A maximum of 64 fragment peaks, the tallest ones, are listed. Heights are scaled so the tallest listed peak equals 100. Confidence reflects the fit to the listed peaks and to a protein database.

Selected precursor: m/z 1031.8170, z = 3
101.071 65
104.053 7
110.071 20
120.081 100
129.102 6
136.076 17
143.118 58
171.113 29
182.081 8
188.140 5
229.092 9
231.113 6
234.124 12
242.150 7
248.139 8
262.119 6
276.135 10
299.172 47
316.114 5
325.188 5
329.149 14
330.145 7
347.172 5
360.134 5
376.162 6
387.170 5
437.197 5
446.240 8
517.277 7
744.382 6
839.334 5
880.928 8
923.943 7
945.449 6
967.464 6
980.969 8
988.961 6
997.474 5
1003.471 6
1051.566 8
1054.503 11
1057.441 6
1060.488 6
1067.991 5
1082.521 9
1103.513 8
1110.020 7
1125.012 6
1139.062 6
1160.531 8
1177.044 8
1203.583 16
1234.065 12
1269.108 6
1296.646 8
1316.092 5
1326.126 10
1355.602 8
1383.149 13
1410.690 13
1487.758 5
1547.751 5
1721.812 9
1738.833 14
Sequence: GLQFAEDASPMAHPIRPDMVIEMNNFY
Confidence: 99%
Elemental formula: C137H205N35O41S3
Monoisotopic mass: 3092.4194 Da
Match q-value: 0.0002
Observed mass: 3092.429 Da
Residues the ladder does not order: G1-L2, E6-H13, P14-D18, M19-V20
Annotated peaks: {"y1": 182.081, "y2": 329.149, "y14": 1738.833, "b2": 171.113, "b3": 299.172, "b4": 446.240, "b5": 517.277, "b13": 1355.602, "b18^2": 967.464, "b20^2": 1082.521, "b21^2": 1139.062, "b22^2": 1203.583, "b23^2": 1269.108, "b24^2": 1326.126, "b25^2": 1383.149, "y23-NH3^2": 1316.092, "a2": 143.118, "int NN": 229.092, "int NF-CO": 234.124, "int LQ": 242.150, "int QF-CO": 248.139, "int NF": 262.119, "int QF": 276.135, "int AED": 316.114, "int QFA": 347.172, "int MNN": 360.134, "int NNF": 376.162, "int ASPM": 387.170, "int PMAH": 437.197, "Imm-Q": 101.071, "Imm-M": 104.053, "Imm-H": 110.071, "Imm-F": 120.081, "Imm-Y": 136.076}

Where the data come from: Proteolytic enzyme: trypsin. Fragmentation mode: HCD.